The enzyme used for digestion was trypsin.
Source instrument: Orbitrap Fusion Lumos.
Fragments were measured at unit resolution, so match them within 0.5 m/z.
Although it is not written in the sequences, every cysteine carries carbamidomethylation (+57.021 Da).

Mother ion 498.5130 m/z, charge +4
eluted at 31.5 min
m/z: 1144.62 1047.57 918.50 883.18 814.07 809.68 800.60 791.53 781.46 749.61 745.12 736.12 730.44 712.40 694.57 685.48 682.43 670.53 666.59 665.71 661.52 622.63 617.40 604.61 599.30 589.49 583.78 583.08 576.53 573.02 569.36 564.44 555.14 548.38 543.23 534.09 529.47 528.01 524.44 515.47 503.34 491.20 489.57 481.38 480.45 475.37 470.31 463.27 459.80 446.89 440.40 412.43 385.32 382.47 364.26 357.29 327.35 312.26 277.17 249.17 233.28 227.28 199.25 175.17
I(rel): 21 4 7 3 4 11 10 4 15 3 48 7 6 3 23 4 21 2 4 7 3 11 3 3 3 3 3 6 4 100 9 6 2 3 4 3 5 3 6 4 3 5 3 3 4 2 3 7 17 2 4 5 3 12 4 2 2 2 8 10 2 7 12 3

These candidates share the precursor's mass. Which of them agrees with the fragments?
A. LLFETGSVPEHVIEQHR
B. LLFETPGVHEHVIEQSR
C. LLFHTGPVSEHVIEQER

Candidate A: LLFETGSVPEHVIEQHR.

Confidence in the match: 99%
Annotation:
y9++ 573.02
y13++ 745.12
y12++ 694.57
y9 1144.62
y5 682.43
y7++ 459.80
y6 781.46
a2 199.25
y9+++ or y6-H2O++ 382.47
y14++ 809.68
y10++ 622.63
y14-H2O++ 800.60
y4 569.36
b2 227.28
y7 918.50
y8++ 524.44
b7-H2O 730.44
y3 440.40
y8 1047.57
y1 175.17
b4 503.34
y15++ 883.18
b6 661.52
y2 312.26
a4 475.37